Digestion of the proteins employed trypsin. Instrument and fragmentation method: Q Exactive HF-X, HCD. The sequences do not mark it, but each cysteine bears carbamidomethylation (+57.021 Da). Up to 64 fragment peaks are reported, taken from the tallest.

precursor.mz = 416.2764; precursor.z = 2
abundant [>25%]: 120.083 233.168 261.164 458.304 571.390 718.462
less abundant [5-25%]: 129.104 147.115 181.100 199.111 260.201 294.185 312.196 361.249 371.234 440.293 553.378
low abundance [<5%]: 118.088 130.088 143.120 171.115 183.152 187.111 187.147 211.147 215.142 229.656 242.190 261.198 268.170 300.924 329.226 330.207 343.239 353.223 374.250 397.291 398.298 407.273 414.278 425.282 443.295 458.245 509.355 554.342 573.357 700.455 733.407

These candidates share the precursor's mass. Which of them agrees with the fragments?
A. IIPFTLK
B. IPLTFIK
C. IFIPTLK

C, sequence IFIPTLK. The b and y ion matches total 4 for A, 5 for B and 9 for C.

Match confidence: near certain, 99%
What each peak is: y_4 458.304, a_2 233.168, y_5 571.390, b_2 261.164, imm(F) 120.083, y_6 718.462, y_2 260.201, y_4-H2O 440.293, internal-IPT-H2O 294.185, internal-IPT 312.196, y_1 147.115, y_1-H2O 129.104, y_3 361.249, y_5-H2O 553.378, internal-PT-H2O 181.100, internal-PT 199.111, y_1-NH3 130.088, internal-IPTL 425.282, y_3-H2O 343.239, internal-PT-CO 171.115, internal-IP 211.147, y_2-H2O 242.190, precursor-H2O^2 407.273, internal-IP-CO 183.152, internal-TL-CO 187.147, b_5-H2O 554.342, y_4^2 229.656, y_6-H2O 700.455, internal-TL 215.142, b_3 374.250